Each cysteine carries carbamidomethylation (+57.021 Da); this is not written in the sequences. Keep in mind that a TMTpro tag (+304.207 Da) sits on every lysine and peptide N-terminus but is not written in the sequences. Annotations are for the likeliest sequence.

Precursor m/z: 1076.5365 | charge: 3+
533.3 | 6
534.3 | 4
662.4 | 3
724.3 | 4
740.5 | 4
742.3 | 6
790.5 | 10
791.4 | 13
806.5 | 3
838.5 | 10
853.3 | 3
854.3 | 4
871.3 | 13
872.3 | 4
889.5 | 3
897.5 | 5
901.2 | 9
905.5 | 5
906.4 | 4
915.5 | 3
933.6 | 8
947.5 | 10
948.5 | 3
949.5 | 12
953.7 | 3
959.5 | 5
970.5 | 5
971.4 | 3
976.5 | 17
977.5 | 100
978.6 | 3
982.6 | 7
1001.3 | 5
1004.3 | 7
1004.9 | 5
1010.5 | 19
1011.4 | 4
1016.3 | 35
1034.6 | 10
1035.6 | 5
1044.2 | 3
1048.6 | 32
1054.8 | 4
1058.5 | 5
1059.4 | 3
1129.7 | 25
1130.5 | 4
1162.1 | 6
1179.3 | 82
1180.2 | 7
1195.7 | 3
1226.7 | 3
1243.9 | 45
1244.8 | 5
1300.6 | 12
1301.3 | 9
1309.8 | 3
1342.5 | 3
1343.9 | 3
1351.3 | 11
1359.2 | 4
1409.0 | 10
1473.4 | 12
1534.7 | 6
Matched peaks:
742.3 → y6
871.3 → y7 +E
970.5 → y8 +V
1534.7 → y13
1048.6 → y18^2
1162.1 → y20^2 +EP
806.5 → b5
905.5 → b6 +V
1034.6 → b7 +E
1129.7 → b18^2
1179.3 → b19^2 +V
1243.9 → b20^2 +E
1300.6 → b21^2 +N
1351.3 → b22^2 +T
1409.0 → b23^2 +D
1473.4 → b24^2 +E
853.3 → y7-H2O
854.3 → y7-NH3
838.5 → b13-H2O^2
872.3 → y7 isotope
971.4 → y8 isotope
1035.6 → b7 isotope
Best candidate: VSDTVVEPYNATLSVHQLVENTDETY (99%)
Modifications: only the fixed ones
Molecular formula: C135[13C]7H220N32[15N]2O51
Monoisotopic mass: 3226.5842 Da
Precursor error: +1.1 ppm
Matched intensity: 46%
Residues whose order the peaks leave open: V1-V5, Y9-L13, S14-L18, T25-Y26

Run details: Species sampled: Homo sapiens. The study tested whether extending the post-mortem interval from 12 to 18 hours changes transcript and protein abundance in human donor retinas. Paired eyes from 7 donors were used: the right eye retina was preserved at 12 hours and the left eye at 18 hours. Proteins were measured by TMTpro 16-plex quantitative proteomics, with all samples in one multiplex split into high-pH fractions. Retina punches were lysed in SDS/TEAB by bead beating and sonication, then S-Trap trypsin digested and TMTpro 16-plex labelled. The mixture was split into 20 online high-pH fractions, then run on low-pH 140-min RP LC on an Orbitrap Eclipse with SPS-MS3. Experimental condition: material: retina (macular punch inferior to fovea); mixed in multiplex: post-mortem interval 12 h and 18 h, 7 donors; fraction: high pH fraction 21% acetonitrile. The sample was digested using trypsin. The measurements used Orbitrap Eclipse as the mass spectrometer and CID for fragmentation. MS2 resolution: low (0.5 m/z tolerance).